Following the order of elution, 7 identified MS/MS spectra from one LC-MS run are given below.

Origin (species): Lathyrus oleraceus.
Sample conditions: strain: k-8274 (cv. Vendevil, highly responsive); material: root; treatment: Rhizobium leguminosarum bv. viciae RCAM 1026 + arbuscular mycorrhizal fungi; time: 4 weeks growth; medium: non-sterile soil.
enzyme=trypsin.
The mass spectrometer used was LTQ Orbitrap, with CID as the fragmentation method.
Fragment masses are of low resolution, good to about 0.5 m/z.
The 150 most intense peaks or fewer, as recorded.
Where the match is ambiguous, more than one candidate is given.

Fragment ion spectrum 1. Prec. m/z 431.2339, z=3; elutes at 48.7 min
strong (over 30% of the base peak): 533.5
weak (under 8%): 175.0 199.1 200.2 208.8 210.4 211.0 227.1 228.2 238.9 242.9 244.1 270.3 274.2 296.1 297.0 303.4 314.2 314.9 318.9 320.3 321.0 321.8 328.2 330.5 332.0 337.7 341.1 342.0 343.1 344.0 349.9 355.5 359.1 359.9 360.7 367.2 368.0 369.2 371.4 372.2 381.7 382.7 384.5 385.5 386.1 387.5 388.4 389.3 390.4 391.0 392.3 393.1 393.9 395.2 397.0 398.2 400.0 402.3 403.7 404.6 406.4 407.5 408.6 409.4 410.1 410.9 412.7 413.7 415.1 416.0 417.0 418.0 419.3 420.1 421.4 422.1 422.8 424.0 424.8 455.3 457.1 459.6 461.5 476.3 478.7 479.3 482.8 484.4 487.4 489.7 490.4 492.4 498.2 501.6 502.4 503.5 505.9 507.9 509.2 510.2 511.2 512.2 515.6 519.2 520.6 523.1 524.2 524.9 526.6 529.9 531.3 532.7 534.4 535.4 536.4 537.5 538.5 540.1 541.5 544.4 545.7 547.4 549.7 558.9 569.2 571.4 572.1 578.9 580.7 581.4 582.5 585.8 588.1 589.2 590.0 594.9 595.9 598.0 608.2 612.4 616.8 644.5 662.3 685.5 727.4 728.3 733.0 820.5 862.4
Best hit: LISGTSADASGKGK
Probability: 90%
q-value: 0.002
Explained peaks: a2 (199.1), b2 (227.1), y12-H2O²⁺ (524.2), y12²⁺ (533.5), y13²⁺ (590.0)

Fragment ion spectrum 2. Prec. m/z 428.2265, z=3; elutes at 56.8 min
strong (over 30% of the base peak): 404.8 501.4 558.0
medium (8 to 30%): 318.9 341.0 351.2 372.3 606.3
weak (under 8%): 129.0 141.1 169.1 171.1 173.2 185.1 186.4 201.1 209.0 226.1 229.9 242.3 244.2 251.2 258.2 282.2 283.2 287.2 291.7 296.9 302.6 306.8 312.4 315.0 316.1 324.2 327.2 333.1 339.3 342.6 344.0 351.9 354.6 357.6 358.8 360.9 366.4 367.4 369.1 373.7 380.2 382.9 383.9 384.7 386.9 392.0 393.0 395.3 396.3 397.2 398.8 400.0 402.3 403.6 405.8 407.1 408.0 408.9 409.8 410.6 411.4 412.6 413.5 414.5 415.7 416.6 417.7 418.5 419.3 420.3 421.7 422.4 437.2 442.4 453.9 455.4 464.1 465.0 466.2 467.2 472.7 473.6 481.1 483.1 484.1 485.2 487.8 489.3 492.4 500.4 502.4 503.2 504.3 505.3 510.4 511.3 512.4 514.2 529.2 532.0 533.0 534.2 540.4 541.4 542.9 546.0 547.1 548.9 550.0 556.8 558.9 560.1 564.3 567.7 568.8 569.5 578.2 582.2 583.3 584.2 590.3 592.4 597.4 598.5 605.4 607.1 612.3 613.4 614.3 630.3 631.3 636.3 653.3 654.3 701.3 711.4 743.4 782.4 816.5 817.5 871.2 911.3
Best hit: APLGQDAEEKPK
Probability: 99%
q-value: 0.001
Explained peaks: a2 (141.1), b2 (169.1), b3 (282.2), y6²⁺ (351.2), y3 (372.3), y11³⁺ (404.8), y7²⁺ (408.9), y9²⁺ or y4 (501.4), y10²⁺ (558.0), b6 (582.2), b6 13C (583.3), y11²⁺ (606.3), y5 (630.3), y5 13C (631.3)

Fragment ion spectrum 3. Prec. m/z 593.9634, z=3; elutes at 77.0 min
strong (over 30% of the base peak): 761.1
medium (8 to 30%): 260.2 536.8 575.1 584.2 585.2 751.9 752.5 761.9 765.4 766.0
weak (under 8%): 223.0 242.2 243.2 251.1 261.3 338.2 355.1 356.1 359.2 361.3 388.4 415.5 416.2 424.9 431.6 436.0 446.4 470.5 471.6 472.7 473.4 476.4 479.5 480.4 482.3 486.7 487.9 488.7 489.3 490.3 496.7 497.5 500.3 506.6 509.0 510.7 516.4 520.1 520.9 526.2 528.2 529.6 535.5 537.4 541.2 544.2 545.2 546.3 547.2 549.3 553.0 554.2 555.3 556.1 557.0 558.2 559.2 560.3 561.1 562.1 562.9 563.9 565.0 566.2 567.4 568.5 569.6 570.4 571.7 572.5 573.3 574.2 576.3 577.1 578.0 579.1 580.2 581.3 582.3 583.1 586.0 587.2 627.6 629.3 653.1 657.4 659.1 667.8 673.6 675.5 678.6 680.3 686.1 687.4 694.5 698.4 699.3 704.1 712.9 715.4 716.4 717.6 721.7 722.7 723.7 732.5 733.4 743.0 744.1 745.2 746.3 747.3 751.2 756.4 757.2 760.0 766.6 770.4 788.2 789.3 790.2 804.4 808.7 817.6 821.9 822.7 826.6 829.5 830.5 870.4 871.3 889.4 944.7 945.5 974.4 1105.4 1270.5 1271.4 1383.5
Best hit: HLSATYDTSETKADIK
Probability: 98%
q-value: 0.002
Explained peaks: y2-H2O (242.2), b2 (251.1), y2 (260.2), b9²⁺ (488.7), y9²⁺ (496.7), y5 (574.2), y6 (675.5), b14-H2O²⁺ (751.9), b14²⁺ (761.1), y14²⁺ (765.4), b7 (788.2), b7 13C (789.3), y15²⁺ (821.9), y11 (1270.5), y11 13C (1271.4)

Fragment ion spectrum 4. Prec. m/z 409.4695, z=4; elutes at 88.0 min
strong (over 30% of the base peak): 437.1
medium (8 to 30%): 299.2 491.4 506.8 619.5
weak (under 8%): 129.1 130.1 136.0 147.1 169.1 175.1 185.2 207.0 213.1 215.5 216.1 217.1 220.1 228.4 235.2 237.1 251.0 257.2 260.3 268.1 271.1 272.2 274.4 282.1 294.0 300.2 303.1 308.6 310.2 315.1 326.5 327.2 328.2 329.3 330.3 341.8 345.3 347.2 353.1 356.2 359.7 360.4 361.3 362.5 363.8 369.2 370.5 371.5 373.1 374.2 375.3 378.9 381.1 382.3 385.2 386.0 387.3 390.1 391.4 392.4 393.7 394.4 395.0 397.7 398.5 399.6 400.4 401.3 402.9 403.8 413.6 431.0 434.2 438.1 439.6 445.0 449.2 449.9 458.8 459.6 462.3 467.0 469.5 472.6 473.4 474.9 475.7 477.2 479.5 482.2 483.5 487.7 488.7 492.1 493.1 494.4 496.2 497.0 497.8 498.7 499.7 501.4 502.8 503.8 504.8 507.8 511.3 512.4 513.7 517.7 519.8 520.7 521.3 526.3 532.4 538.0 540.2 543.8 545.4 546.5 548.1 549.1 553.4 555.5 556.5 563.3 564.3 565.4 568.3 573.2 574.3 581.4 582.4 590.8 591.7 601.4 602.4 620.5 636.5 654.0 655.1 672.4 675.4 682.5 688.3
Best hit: YYAGAADKIHGEVLK
Probability: 99%
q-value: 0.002
Explained peaks: a2 (299.2), b2 (327.2), y13³⁺ or b4-H2O (437.1), y14³⁺ (491.4), y10²⁺ (555.5), y12²⁺ (619.5)

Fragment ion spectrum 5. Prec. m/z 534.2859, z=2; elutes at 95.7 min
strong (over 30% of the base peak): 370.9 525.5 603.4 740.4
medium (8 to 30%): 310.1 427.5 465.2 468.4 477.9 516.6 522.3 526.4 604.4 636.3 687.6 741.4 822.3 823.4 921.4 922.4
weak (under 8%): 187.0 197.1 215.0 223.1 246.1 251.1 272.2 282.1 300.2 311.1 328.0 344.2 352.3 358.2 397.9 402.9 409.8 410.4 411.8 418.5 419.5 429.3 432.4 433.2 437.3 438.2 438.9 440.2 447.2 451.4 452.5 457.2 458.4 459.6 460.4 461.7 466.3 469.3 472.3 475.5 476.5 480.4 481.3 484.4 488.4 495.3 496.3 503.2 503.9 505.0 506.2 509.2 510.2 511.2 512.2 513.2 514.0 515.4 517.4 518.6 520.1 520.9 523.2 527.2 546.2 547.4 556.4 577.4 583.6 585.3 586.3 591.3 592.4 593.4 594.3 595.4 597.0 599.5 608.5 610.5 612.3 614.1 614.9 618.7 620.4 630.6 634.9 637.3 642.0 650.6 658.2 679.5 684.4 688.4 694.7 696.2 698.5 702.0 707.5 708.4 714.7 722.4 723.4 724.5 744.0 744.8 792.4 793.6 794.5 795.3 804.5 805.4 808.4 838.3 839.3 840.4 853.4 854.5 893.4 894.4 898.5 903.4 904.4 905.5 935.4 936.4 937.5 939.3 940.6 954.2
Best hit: [Acetyl]-ATLHGNWVK
Probability: 99%
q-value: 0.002
Explained peaks: a2 (187.0), b2-H2O (197.1), b2 (215.0), y2 (246.1), b3-H2O (310.1), y6²⁺ (370.9), y7²⁺ (427.5), y3 (432.4), a4 (437.3), b4-H2O (447.2), b4 (465.2), b4 13C (466.3), y8²⁺ (477.9), b5 (522.3), b5 13C (523.2), precursor-H2O²⁺ (525.5), y4 (546.2), y4 13C (547.4), y5 (603.4), y5 13C (604.4), b6 (636.3), b6 13C (637.3), y6-H2O (722.4), y6-NH3 (723.4), y6-NH3 13C (724.5), y6 (740.4), y6 13C (741.4), b7-NH3 (805.4), b7 (822.3), b7 13C (823.4), y7 (853.4), y7 13C (854.5), a8 (893.4), b8-H2O (903.4), b8-NH3 (904.4), b8-NH3 13C (905.5), b8 (921.4), b8 13C (922.4)

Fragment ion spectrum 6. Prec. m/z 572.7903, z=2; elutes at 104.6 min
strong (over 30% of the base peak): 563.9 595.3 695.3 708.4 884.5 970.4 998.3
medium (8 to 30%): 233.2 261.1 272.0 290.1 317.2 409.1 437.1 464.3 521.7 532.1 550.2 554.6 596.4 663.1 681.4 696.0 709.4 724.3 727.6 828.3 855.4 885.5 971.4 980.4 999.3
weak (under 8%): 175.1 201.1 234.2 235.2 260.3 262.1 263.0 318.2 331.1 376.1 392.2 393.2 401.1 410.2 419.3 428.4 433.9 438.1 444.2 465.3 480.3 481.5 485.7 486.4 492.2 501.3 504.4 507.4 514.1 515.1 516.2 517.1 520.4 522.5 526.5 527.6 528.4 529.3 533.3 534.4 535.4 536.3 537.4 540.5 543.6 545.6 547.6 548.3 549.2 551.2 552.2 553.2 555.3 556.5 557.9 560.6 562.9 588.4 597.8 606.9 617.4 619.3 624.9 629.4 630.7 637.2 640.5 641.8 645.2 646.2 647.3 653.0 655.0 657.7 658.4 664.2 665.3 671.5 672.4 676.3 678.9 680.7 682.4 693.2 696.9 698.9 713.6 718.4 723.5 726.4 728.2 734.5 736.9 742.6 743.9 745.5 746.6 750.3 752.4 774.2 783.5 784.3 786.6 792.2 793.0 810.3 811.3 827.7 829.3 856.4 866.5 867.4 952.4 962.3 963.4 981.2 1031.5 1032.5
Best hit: SSDFLMFGIK
Probability: 99%
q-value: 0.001
Explained peaks: b2 (175.1), y2 (260.3), b3-H2O (272.0), b3 (290.1), y3 (317.2), a4 (409.1), b4 (437.1), b4 13C (438.1), y4 (464.3), y4 13C (465.3), y8²⁺ (485.7), y9²⁺ (529.3), b5-H2O (532.1), b5-H2O 13C (533.3), b5 (550.2), b5 13C (551.2), precursor-H2O²⁺ (563.9), y5 (595.3), y5 13C (596.4), b6 (681.4), b6 13C (682.4), y6 (708.4), y6 13C (709.4), b7-H2O (810.3), b7-H2O 13C (811.3), b7 (828.3), b7 13C (829.3), y7 (855.4), y7 13C (856.4), y8 (970.4), y8 13C (971.4), b9-H2O (980.4), b9-H2O 13C (981.2), b9 (998.3), b9 13C (999.3)

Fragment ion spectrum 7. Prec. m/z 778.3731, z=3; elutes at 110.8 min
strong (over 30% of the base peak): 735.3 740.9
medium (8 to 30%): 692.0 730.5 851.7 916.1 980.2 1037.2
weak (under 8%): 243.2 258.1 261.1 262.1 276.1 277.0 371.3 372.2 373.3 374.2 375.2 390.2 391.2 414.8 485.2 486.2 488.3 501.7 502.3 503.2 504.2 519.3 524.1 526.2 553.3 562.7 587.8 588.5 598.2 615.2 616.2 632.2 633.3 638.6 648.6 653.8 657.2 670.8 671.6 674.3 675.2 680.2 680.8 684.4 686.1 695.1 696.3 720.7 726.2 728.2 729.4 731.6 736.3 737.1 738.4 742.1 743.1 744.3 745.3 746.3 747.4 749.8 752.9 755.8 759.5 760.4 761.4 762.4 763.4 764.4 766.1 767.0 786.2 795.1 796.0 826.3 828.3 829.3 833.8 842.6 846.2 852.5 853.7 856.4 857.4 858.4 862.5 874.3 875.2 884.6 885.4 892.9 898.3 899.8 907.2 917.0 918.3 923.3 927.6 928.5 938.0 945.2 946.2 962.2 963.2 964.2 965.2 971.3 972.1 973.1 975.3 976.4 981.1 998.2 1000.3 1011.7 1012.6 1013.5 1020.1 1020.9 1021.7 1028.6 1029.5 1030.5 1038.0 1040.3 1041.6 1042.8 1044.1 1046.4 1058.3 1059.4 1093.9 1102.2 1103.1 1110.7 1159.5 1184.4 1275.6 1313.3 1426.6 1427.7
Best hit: [Acetyl]-AFNQELEAITQAFSGHGVDEK
Probability: 99%
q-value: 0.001
Explained peaks: b5-NH3 (615.2), b5-NH3 13C (616.2), b5 (632.2), b5 13C (633.3), y12²⁺ (638.6), y19³⁺ (692.0), y13²⁺ (695.1), y14²⁺ (730.5), y20³⁺ (740.9), y15²⁺ (795.1), y16²⁺ (851.7), y17-H2O²⁺ (907.2), y17²⁺ (916.1), b18²⁺ (972.1), y18²⁺ (980.2), y19²⁺ (1037.2), y20²⁺ (1110.7)